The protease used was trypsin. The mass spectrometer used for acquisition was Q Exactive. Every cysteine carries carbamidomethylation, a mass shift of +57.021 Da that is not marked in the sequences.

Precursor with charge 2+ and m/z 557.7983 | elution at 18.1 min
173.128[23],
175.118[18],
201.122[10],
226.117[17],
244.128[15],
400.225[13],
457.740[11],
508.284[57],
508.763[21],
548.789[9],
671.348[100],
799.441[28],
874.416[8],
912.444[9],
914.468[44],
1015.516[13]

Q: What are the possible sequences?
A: {"VTDKYAVYR": "near certain"}

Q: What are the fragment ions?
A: 175.12 = y1 | 508.28 = y4 | 671.35 = y5 | 799.44 = y6 | 400.23 = y6++ | 914.47 = y7 | 457.74 = y7++ | 1015.52 = y8 | 201.12 = b2 | 173.13 = a2 | 548.79 = p-H2O++ | 244.13 = internal DK